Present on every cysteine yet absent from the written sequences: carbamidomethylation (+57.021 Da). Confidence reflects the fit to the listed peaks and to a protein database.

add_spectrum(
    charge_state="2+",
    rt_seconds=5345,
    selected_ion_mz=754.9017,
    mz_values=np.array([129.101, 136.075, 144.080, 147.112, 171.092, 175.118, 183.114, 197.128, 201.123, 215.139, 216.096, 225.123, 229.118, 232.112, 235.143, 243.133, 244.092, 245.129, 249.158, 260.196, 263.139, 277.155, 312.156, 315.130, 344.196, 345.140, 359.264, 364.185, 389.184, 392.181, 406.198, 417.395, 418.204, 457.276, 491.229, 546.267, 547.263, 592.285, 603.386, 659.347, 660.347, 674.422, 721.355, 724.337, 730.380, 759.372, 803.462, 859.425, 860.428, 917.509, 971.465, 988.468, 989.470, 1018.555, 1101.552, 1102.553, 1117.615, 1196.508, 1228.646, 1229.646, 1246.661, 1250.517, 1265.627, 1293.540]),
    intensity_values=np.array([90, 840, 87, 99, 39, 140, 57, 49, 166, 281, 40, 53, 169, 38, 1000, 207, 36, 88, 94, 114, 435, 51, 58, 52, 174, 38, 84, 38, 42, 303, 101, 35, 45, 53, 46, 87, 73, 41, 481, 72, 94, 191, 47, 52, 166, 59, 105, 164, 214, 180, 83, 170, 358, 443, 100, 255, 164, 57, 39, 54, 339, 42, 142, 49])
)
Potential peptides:
1. YVEVTNEAPFVLK (99%)
Formula: C71H109N15O21
Calculated monoisotopic mass: 1507.7922 Da
Error: -2.3 ppm
Explained intensity: 61%
Backbone bonds with an ion: 10 of 12
Protein's organism: Homo sapiens
Observed mass: 1507.789 Da
Peptide ends: one end was not made by the enzyme
Order taken from the database: Y1-V2, P9-F10
Marked peaks: 147.11 (y1) | 260.20 (y2) | 359.26 (y3) | 603.39 (y5) | 674.42 (y6) | 803.46 (y7) | 917.51 (y8) | 1018.56 (y9) | 1117.62 (y10) | 1246.66 (y11) | 263.14 (b2) | 392.18 (b3) | 129.10 (y1-H2O) | 1228.65 (y11-H2O) | 1229.65 (y11-NH3) | 245.13 (b2-H2O) | 235.14 (a2) | 364.19 (a3) | 183.11 (VT-H2O internal) | 201.12 (VT internal) | 216.10 (TN internal) | 229.12 (VE internal) | 244.09 (NE internal) | 315.13 (NEA internal) | 344.20 (PFV internal) | 345.14 (TNE internal) | 457.28 (PFVL internal) | 136.08 (Imm-Y)

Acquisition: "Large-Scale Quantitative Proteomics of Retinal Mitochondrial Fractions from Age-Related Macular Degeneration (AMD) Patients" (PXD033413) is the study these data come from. The sample material stems from Homo sapiens. Enzyme: trypsin. The experiment used Orbitrap Fusion Lumos as its mass spectrometer.